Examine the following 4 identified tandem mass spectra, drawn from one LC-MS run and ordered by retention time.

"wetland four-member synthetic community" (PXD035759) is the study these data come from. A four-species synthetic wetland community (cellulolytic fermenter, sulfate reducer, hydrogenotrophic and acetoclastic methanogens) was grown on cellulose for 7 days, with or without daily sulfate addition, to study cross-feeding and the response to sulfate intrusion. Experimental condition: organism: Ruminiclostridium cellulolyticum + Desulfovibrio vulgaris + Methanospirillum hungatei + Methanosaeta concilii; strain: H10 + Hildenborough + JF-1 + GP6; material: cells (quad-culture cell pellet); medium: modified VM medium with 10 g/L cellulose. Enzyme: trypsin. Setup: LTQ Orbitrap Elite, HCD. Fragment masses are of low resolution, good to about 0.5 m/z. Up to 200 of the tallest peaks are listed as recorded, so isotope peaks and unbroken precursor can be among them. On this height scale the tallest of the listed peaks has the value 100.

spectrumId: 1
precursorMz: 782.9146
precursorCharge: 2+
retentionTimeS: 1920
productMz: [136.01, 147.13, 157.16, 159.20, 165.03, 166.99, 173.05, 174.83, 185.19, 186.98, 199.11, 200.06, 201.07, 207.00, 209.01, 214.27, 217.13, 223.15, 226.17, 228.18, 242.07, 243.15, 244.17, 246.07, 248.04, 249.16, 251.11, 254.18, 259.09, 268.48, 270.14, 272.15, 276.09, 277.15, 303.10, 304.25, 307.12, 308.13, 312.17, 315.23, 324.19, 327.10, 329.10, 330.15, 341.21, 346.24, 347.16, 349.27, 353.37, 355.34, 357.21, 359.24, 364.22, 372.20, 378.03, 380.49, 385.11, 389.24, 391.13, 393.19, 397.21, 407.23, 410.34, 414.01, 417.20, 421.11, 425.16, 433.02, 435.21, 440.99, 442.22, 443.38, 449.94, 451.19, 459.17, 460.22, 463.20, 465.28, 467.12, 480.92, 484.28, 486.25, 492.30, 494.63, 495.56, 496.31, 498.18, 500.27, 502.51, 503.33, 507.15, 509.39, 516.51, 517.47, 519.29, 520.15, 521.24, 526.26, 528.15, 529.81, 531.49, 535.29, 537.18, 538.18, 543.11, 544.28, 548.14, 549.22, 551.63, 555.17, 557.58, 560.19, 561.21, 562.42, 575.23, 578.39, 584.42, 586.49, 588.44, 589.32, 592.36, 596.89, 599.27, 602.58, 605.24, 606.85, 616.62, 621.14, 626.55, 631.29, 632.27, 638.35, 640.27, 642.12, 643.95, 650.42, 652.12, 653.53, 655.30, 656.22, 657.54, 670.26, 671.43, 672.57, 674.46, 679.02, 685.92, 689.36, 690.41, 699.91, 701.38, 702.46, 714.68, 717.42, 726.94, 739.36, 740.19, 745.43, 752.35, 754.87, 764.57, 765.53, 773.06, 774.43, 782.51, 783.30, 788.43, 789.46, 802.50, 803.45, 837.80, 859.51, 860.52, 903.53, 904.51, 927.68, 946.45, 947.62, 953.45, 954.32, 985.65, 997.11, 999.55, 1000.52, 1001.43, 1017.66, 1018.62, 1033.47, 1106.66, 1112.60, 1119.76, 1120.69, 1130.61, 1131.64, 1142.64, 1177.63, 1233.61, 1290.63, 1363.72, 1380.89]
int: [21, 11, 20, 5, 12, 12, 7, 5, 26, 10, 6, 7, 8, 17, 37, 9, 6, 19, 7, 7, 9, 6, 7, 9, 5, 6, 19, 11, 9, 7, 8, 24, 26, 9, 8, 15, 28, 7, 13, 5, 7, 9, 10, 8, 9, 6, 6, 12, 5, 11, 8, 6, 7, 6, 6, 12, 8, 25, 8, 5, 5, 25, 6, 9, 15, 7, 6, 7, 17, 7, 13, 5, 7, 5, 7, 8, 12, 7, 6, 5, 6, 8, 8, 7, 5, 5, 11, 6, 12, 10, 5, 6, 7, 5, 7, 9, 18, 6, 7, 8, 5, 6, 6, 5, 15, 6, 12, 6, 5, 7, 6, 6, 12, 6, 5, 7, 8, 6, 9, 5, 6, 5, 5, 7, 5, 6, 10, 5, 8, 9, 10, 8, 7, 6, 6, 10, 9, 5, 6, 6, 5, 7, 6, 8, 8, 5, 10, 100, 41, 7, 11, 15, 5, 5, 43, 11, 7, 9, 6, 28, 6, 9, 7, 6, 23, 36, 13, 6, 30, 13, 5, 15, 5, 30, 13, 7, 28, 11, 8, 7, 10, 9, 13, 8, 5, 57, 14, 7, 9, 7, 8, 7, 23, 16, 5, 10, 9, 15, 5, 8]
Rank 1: LASYLNTLPENTTK
Certainty: very high
Precursor error: +0.1 ppm
Matched intensity: 28%
Cleavages seen: 11 of 13
Source protein: Cellulosome anchoring protein cohesin region (Ccel_0728, B8I7V0)
Observed mass: 1563.815 Da
Annotation: 147.13 = y1, 349.27 = y3, 463.20 = y4, 592.36 = y5, 689.36 = y6, 802.50 = y7, 903.53 = y8, 1017.66 = y9, 1130.61 = y10, 185.19 = b2, 272.15 = b3, 435.21 = b4, 999.55 = y9-H2O, 1112.60 = y10-H2O, 1363.72 = y12-NH3, 254.18 = b3-H2O, 417.20 = b4-H2O, 745.43 = b7-H2O, 859.51 = b8-NH3, 157.16 = a2, 244.17 = a3, 407.23 = a4, 136.01 = immonium Y, 690.41 = y6 M+1, 803.45 = y7 M+1, 860.52 = b8-NH3 M+1, 904.51 = y8 M+1, 1018.62 = y9 M+1, 1131.64 = y10 M+1

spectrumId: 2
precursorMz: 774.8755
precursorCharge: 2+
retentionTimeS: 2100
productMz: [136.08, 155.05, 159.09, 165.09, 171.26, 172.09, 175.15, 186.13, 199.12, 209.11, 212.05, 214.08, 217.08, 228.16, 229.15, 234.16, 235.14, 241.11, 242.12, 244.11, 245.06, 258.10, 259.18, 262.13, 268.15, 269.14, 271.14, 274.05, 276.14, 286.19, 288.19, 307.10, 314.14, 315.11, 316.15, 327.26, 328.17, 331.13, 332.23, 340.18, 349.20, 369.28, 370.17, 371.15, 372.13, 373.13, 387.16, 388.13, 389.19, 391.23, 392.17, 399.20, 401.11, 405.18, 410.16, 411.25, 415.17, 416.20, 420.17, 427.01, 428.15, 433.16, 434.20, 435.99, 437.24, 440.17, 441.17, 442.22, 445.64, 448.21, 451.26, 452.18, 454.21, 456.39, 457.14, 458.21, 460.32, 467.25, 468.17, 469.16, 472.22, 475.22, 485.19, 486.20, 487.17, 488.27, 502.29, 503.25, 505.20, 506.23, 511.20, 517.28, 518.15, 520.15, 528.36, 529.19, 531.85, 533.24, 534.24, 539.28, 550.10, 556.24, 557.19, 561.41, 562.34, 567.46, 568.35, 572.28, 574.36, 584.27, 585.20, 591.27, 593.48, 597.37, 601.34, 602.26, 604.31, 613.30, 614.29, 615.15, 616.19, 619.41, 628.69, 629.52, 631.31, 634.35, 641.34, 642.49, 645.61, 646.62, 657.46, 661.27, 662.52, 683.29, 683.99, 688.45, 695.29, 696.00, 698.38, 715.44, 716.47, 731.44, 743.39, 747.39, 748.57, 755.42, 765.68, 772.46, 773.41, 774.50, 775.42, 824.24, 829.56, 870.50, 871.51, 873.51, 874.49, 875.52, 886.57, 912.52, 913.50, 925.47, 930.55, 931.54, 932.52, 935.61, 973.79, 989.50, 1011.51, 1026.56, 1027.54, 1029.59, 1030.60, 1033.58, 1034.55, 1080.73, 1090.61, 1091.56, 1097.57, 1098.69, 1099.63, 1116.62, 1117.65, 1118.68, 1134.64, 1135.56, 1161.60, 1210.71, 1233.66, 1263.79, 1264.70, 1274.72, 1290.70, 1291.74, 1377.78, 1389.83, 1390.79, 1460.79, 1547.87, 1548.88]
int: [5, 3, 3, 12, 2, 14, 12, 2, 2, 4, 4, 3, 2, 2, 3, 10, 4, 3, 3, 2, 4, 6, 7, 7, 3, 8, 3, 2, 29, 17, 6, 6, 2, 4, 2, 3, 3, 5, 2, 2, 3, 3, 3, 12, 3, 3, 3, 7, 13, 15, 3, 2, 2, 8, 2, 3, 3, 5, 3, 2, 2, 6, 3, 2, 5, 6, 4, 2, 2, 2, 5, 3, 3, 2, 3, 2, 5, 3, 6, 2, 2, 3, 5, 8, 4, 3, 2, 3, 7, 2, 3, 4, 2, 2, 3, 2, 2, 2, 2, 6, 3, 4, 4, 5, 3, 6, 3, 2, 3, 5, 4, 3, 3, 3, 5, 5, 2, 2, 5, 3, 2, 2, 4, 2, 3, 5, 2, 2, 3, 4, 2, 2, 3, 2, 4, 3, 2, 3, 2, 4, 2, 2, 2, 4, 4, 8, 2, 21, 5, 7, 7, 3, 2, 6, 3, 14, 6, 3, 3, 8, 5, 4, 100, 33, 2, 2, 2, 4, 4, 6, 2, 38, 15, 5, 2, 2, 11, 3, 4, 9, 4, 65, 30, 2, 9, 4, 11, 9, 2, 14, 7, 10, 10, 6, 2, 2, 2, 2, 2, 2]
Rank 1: GNNFSVGTGTYYIR
Certainty: very high
Precursor error: -0.3 ppm
Matched intensity: 43%
Cleavages seen: 12 of 13
Source protein: Peptidase domain protein (Ccel_2583, B8I6R9)
Observed mass: 1547.736 Da
Annotation: 175.15 = y1, 288.19 = y2, 451.26 = y3, 614.29 = y4, 715.44 = y5, 772.46 = y6, 873.51 = y7, 930.55 = y8, 1029.59 = y9, 1116.62 = y10, 1263.79 = y11, 1377.78 = y12, 172.09 = b2, 286.19 = b3, 433.16 = b4, 619.41 = b6, 597.37 = y4-NH3, 698.38 = y5-NH3, 755.42 = y6-NH3, 912.52 = y8-H2O, 155.05 = b2-NH3, 268.15 = b3-H2O, 269.14 = b3-NH3, 416.20 = b4-NH3, 502.29 = b5-H2O, 503.25 = b5-NH3, 601.34 = b6-H2O, 602.26 = b6-NH3, 1098.69 = b11 or y10-H2O, 136.08 = immonium Y, 716.47 = y5 M+1, 773.41 = y6 M+1, 874.49 = y7 M+1, 931.54 = y8 M+1, 1030.60 = y9 M+1, 1117.65 = y10 M+1, 1264.70 = y11 M+1

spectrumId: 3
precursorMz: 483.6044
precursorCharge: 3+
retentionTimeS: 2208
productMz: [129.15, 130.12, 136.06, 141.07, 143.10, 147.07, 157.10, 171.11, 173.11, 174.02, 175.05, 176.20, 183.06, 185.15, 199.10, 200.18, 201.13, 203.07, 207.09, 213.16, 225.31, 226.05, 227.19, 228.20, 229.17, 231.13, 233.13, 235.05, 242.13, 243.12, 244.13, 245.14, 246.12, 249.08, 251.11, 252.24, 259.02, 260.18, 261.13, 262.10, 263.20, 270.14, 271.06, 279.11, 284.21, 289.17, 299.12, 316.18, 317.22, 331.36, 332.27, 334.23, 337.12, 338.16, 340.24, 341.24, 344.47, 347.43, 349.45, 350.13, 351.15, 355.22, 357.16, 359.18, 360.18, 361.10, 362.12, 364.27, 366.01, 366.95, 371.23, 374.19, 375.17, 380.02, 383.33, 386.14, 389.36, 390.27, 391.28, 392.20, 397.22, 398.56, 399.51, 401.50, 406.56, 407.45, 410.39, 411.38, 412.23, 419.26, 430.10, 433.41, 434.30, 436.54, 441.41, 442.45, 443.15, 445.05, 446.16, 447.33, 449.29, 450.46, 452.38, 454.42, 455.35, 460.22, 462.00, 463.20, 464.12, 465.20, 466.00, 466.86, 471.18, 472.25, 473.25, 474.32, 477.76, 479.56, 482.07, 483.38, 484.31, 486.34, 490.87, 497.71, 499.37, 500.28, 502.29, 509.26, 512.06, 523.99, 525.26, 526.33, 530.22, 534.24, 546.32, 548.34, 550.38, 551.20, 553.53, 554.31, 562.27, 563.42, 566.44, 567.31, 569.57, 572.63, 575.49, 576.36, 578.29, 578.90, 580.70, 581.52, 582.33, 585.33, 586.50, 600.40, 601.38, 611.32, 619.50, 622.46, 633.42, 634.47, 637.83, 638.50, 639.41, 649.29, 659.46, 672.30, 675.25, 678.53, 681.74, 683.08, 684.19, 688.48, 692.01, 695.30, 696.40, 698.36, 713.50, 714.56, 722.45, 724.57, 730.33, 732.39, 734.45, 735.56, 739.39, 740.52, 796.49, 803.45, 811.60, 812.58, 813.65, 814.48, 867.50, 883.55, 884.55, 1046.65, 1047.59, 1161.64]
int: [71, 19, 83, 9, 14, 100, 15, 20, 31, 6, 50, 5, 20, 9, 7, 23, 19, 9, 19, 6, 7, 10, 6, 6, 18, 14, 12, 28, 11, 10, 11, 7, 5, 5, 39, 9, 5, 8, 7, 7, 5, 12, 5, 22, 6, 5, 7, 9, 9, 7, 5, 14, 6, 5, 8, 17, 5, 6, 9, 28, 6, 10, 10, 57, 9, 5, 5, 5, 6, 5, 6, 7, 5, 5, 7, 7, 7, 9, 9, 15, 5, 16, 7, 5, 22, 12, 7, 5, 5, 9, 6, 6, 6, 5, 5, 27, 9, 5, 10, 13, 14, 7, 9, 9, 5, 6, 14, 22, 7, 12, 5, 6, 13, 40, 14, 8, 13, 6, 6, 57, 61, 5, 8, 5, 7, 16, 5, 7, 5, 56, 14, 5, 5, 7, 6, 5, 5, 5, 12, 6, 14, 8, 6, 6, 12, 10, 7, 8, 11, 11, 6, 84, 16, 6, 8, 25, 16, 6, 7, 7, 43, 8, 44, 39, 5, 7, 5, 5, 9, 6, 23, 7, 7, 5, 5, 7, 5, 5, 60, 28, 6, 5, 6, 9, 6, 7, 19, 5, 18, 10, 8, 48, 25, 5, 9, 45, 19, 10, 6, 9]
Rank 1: SSLDYAVIKLPN[Deamidated]K
Certainty: high
Precursor error: -0.6 ppm
Matched intensity: 36%
Cleavages seen: 10 of 12
Source protein: Uncharacterized protein (Ccel_2789, B8I7L6)
Observed mass: 1447.791 Da
Annotation: 147.07 = y1, 359.18 = y3, 472.25 = y4, 600.40 = y5, 713.50 = y6, 357.16 = y6²⁺, 812.58 = y7, 883.55 = y8, 442.45 = y8²⁺, 1046.65 = y9, 523.99 = y9²⁺, 1161.64 = y10, 581.52 = y10²⁺, 637.83 = y11²⁺, 175.05 = b2, 129.15 = y1-H2O, 244.13 = y2-H2O, 270.14 = b3-H2O, 260.18 = a3, 477.76 = p-H2O³⁺, 136.06 = immonium Y, 360.18 = y3 M+1, 473.25 = y4 M+1, 714.56 = y6 M+1, 813.65 = y7 M+1, 884.55 = y8 M+1, 1047.59 = y9 M+1

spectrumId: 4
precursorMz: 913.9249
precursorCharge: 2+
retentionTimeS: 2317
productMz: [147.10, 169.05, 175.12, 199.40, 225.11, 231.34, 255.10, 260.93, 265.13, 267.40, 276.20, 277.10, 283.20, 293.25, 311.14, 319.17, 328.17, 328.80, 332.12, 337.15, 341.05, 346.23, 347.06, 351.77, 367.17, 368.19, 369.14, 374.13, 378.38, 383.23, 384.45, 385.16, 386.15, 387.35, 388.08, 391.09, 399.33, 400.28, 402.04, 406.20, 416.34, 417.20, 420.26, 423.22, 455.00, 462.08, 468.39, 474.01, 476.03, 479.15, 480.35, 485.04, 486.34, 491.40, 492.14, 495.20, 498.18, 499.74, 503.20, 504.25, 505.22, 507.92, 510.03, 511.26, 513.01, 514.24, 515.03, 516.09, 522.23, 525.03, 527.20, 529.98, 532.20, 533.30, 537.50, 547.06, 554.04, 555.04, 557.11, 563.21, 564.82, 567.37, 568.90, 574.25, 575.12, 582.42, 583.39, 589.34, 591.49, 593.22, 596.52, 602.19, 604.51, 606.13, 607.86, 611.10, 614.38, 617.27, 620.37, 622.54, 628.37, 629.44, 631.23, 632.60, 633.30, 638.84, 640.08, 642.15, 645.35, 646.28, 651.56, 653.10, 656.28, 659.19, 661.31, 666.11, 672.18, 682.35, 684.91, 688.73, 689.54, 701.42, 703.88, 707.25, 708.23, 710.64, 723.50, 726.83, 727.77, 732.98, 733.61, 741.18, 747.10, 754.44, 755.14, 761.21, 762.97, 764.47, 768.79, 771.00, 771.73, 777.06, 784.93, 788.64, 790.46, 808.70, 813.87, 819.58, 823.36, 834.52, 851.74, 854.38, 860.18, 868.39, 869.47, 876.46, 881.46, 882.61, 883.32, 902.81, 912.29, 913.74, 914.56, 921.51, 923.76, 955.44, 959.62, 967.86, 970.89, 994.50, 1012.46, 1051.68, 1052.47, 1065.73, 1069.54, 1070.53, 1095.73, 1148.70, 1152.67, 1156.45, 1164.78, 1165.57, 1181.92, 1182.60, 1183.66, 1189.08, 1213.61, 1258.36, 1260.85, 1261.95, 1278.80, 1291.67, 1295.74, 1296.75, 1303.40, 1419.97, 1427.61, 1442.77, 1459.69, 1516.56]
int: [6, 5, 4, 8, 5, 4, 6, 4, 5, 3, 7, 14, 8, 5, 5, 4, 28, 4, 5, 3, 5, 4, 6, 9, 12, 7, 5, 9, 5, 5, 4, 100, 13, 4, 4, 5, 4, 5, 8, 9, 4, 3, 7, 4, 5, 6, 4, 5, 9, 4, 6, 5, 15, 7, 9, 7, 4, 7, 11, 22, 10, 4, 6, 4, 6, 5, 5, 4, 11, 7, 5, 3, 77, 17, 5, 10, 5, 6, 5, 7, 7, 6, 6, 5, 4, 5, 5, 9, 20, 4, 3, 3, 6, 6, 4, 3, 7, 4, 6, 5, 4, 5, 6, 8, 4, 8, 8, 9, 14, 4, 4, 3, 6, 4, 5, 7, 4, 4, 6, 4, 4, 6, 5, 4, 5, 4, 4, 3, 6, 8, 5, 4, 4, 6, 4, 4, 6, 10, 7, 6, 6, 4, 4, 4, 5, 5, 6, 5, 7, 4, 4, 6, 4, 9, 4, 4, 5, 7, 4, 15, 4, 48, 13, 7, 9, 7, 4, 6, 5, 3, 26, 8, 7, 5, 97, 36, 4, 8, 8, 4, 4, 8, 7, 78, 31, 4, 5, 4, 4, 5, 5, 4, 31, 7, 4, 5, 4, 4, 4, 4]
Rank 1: [Formyl]-ANGGGFIIGGSNYGQGSSR
Certainty: high
Precursor error: +0.5 ppm
Matched intensity: 39%
Cleavages seen: 11 of 18
Source protein: Aconitate hydratase (Ccel_2176, B8I485)
Observed mass: 1825.835 Da
Annotation: 175.12 = y1, 406.20 = y4, 754.44 = y7, 868.39 = y8, 955.44 = y9, 1012.46 = y10, 1069.54 = y11, 1182.60 = y12, 1295.74 = y13, 1442.77 = y14, 328.17 = b4, 385.16 = b5, 532.20 = b6, 645.35 = b7, 994.50 = y10-H2O, 1165.57 = y12-NH3, 311.14 = b4-NH3, 367.17 = b5-H2O, 628.37 = b7-NH3, 504.25 = a6, 386.15 = b5 M+1, 533.30 = b6 M+1, 646.28 = b7 M+1, 869.47 = y8 M+1, 1070.53 = y11 M+1, 1183.66 = y12 M+1, 1296.75 = y13 M+1